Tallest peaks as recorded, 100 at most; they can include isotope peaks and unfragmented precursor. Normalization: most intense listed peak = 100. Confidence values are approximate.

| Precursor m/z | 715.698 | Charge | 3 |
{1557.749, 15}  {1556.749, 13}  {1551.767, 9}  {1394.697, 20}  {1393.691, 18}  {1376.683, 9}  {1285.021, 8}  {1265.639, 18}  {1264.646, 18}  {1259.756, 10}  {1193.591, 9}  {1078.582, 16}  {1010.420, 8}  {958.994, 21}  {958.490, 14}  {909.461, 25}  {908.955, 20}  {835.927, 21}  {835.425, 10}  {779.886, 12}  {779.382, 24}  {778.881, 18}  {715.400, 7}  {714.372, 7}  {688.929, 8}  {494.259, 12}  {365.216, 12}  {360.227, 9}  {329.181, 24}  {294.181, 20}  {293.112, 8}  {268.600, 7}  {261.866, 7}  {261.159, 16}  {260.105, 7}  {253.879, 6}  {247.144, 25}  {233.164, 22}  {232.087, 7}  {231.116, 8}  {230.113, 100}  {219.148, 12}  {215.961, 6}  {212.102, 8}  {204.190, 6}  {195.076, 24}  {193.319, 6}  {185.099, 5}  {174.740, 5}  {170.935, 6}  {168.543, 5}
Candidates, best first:
  TQVFLYEADTDRLVEAFK (prob. 99%)
Mods: none; Formula: C98H149N23O31; Protein: Aconitase (Fjoh_1951, A5FII7); Residues: 126-143; Observed mass: 2144.072 Da
Interpreted peaks: 294.181 = y2 +FK; 365.216 = y3 +A; 494.259 = y4 +E; 1078.582 = y9; 1264.646 = y11 +AD; 1393.691 = y12 +E; 1556.749 = y13 +Y; 778.881 = y13++; 835.425 = y14++ +L; 908.955 = y15++ +F; 958.490 = y16++ +V; 230.113 = b2 +TQ; 329.181 = b3 +V; 212.102 = b2-H2O; 219.148 = internal VF-CO; 233.164 = internal FL-CO; 247.144 = internal VF; 261.159 = internal FL; 293.112 = internal YE; 360.227 = internal VFL; 231.116 = b2 M+1; 779.382 = y13++ M+1; 779.886 = y13++ M+2; 909.461 = y15++ M+1; 958.994 = y16++ M+1; 1265.639 = y11 M+1; 1394.697 = y12 M+1; 1557.749 = y13 M+1

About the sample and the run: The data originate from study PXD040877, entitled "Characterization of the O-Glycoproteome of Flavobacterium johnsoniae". Material from Flavobacterium johnsoniae UW101 was analysed. Conditions of this sample: strain: UW101; extract: SDS-PAGE gel bands, trypsin digest. Proteolysis: trypsin. What were the spectra measured on? Orbitrap Fusion Lumos.